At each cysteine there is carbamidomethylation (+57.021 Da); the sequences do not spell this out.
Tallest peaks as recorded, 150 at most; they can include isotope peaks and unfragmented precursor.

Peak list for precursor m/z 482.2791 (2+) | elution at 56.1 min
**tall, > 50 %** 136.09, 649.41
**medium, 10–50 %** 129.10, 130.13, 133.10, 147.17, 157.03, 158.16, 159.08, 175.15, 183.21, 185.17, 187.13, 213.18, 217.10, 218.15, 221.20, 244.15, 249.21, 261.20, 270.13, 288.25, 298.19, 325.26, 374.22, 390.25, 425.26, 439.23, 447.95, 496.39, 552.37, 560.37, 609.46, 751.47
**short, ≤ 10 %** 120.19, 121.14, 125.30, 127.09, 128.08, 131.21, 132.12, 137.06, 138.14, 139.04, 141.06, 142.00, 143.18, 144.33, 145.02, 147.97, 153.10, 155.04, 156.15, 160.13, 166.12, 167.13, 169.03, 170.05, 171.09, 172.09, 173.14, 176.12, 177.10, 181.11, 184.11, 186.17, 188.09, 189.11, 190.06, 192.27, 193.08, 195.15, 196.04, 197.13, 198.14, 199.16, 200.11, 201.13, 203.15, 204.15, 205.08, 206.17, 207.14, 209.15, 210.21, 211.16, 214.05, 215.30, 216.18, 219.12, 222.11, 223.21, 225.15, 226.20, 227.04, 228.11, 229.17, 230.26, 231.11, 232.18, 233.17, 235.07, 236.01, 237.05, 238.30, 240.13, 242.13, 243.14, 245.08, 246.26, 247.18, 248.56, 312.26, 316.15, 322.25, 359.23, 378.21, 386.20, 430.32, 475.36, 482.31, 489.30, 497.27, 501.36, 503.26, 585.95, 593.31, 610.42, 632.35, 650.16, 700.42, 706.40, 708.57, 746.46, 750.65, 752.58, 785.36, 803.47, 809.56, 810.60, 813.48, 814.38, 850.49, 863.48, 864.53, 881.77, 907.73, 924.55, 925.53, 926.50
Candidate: LVTFELGGK
Certainty: confident
Modified residues: none | Monoisotopic mass: 962.5437 Da | Precursor mass error: -0.0 ppm | Bonds covered: 7 of 8 | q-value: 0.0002 | Species: Mycolicibacterium smegmatis | Precursor neutral mass: 962.544 Da
Fragment matches:
130.13,y1-NH3
185.17,a2
147.17,y1
751.47,y7
244.15,y3-NH3
129.10,y1-H2O
261.20,y3
374.22,y4
187.13,y2-NH3
213.18,b2
503.26,y5
204.15,y2
632.35,y6-H2O
120.19,imm. F
850.49,y8
752.58,y7 M+1

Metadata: The sample was taken from Mycolicibacterium smegmatis. The sample: material: whole cells; medium: Middlebrook 7H9; time: mid-exponential phase (OD600 0.8); genotype: wild type. Cleaved with trypsin. The measurements were made on Orbitrap Fusion. The fragment scans are low resolution (about ±0.5 m/z).